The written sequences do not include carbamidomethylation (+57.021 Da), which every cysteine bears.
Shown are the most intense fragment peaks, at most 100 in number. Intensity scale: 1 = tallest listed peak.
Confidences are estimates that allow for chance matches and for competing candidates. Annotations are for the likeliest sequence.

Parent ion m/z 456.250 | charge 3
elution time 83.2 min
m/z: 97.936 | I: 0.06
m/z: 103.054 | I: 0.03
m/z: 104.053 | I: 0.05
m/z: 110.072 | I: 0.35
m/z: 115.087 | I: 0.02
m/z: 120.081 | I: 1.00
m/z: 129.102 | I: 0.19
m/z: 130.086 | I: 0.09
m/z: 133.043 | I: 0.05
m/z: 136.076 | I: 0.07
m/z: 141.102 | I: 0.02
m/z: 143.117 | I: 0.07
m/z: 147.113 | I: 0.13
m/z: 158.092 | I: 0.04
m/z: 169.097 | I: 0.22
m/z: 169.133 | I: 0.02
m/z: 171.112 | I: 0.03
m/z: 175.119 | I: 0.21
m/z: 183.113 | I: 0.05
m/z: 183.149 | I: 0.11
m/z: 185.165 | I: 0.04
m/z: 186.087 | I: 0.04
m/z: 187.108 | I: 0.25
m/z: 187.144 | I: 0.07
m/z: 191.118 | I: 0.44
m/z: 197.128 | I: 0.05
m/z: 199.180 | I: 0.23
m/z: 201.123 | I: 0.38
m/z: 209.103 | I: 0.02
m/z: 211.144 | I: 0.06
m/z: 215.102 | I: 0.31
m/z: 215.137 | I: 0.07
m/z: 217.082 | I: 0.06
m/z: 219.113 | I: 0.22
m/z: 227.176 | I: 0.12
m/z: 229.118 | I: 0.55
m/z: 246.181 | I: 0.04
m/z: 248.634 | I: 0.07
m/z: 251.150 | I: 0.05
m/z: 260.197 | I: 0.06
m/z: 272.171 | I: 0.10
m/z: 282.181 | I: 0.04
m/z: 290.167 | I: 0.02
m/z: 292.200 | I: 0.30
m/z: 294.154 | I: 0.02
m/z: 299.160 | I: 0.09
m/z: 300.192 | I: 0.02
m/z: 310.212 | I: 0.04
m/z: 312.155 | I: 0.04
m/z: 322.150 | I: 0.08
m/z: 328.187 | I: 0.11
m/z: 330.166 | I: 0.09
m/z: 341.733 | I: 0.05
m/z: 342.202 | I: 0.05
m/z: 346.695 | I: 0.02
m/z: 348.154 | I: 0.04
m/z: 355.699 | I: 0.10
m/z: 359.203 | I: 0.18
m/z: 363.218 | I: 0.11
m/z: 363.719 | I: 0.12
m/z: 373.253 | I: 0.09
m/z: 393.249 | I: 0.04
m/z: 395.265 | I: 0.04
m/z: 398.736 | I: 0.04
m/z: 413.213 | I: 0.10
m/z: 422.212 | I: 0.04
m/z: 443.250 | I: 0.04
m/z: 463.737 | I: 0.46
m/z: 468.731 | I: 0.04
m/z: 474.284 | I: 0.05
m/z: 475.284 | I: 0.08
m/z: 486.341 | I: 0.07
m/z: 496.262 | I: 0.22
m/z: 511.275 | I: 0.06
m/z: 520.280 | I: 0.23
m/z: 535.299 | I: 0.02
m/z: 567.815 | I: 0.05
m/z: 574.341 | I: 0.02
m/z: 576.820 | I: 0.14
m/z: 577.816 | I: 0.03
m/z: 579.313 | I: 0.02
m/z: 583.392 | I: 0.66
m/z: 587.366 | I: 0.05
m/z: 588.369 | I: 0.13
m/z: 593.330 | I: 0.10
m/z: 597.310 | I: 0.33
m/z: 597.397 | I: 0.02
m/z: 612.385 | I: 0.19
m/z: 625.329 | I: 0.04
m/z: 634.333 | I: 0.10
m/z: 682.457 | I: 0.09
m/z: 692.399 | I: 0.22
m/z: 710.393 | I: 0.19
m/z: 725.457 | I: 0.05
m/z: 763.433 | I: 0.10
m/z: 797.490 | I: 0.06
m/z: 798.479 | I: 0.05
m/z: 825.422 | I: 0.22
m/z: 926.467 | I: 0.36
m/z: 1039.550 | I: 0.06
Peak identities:
| m/z | ion |
|---|---|
| 463.737 | y8^2 |
| 926.467 | y8 |
| 110.072 | Imm-H |
| 597.310 | y5 |
| 215.102 | b2 |
| 187.108 | a2 |
| 520.280 | y9^2 |
| 496.262 | y4 |
| 825.422 | y7 |
| 175.119 | y1 |
| 710.393 | y6 |
| 359.203 | y3 |
| 576.820 | y10^2 |
| 328.187 | b3 |
| 355.699 | y6^2 |
| 634.333 | y11^2 |
| 413.213 | y7^2 |
| 272.171 | y2 |
| 299.160 | y5^2 |
| 330.166 | internal-LTD |
| 322.150 | internal-HSP |
| 248.634 | y4^2 |
| 511.275 | y9-H2O^2 |
| 1039.550 | y9 |
| 567.815 | y10-H2O^2 |
| 342.202 | internal-DLL |
| 625.329 | y11-H2O^2 |
| 312.155 | internal-LTD-H2O |
| 443.250 | internal-DLLT |
| 158.092 | y1-NH3 |
| 346.695 | y6-H2O^2 |
| 300.192 | a3 |
Peptide call: VDLLTDITHSPR
Confidence: 0.99
Competing matches: nothing close
PTMs: none
Chemical formula: C59H99N17O20
Matched intensity: 38%
Bond coverage: 11 of 11
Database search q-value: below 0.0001
Protein match: CCR4-NOT transcription complex subunit 1 (NEMVEDRAFT_v1g90783, A7RRG5)
Species: Nematostella vectensis
Measured neutral mass: 1365.728 Da

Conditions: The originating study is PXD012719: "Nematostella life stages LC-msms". organism=Nematostella vectensis. The protease used was trypsin. Setup: Q Exactive, HCD.